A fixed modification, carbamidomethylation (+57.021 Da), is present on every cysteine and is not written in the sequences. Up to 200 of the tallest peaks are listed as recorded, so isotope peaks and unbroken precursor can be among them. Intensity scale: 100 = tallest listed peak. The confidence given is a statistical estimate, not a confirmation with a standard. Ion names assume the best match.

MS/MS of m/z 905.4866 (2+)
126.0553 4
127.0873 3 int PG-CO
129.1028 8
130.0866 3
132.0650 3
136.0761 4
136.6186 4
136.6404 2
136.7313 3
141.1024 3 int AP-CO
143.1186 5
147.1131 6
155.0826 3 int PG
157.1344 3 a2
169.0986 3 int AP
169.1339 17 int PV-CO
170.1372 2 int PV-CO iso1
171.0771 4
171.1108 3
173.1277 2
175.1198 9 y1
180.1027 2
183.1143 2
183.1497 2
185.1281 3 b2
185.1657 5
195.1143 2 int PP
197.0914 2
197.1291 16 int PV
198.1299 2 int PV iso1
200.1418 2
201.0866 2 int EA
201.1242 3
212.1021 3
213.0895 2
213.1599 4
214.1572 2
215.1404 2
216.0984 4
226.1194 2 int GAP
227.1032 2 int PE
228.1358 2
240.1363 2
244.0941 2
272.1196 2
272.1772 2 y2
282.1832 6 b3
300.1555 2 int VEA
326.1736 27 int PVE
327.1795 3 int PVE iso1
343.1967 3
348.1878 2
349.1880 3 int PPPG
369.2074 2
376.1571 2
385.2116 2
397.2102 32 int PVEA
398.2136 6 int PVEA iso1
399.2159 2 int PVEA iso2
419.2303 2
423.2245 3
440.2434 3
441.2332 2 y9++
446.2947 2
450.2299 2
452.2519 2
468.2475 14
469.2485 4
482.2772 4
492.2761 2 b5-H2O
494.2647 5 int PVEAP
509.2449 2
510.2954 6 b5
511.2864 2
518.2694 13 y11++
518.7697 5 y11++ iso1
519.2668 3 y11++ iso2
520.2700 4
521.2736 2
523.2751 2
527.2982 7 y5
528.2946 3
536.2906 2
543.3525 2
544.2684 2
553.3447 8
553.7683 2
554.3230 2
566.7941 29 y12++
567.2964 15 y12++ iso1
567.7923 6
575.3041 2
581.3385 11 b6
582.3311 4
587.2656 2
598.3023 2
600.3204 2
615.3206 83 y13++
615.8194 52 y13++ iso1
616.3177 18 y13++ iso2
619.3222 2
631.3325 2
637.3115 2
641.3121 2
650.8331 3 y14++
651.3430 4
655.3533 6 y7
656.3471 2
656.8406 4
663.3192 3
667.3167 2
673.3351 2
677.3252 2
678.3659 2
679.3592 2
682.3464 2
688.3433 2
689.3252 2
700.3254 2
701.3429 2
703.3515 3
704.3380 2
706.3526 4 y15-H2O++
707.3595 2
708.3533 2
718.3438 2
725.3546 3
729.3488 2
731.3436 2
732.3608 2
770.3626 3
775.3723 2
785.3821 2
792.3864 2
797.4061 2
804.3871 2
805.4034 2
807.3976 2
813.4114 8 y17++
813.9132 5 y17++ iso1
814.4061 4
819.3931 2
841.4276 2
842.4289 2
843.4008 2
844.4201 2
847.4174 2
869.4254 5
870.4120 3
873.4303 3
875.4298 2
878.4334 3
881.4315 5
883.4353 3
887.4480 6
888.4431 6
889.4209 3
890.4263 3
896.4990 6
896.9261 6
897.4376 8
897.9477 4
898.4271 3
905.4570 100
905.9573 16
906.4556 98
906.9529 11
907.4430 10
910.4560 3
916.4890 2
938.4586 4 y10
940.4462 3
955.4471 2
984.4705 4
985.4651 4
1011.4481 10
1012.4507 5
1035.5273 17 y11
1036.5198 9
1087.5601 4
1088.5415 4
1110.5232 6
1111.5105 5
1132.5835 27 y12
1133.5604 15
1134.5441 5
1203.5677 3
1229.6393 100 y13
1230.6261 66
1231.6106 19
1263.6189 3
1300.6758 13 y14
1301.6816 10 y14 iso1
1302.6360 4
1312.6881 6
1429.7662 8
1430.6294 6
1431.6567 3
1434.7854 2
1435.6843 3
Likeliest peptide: ALPVEAPPPGPEGAPSAPR [99%]
Modifications: none | Formula: C81H128N22O25 | Precursor mass error: +9.1 ppm | Intensity explained: 43% | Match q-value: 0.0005 | Protein match: Protein adenylyltransferase SelO, mitochondrial (SELENOO, Q9BVL4) | Protein positions: 57-75 | Precursor neutral mass: 1808.959 Da | Order not fixed by the main ion series: A1-L2, V4-E5, P11-E12, G13-A14, P15-A17

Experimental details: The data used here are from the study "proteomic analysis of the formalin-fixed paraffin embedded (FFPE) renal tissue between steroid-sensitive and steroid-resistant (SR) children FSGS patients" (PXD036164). Sample from Homo sapiens. The protease used was trypsin. Instrument used: Q Exactive HF. Fragmentation used: HCD.